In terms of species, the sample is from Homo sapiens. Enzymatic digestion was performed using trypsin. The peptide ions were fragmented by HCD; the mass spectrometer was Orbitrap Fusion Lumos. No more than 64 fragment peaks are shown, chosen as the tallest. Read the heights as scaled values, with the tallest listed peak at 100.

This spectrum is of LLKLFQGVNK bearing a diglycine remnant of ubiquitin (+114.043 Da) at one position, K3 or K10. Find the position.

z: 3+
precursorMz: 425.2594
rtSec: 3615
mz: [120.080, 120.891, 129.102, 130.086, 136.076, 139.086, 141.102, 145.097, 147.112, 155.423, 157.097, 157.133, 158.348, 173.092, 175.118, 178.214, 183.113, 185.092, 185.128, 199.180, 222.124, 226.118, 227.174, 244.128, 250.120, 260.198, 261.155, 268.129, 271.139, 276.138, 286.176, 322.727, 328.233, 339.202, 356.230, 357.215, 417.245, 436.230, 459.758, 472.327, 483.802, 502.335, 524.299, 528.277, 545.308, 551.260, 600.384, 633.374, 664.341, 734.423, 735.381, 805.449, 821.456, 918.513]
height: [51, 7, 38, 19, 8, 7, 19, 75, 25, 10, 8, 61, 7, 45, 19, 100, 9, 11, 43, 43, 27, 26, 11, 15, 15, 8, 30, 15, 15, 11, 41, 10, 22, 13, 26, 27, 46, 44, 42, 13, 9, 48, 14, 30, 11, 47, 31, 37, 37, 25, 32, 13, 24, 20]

The signal assigned to y1 at 147.112, y4 at 417.245 and y7 at 805.449 is compatible with K3 and not with K10. The site of modification is K3; the peptide is LLK[GG]LFQGVNK.

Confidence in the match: confident, 99%
Peak labels: imm. F = 120.080, y4 = 417.245, a2 = 199.180, y1-H2O = 129.102, y5-NH3 = 528.277, y2 = 261.155, b5-H2O^2 = 356.230, y1 = 147.112, y1-NH3 = 130.086, y2-NH3 = 244.128, int. GVN = 271.139, y8^2 = 524.299, y7 = 805.449, y5 = 545.308, b2 = 227.174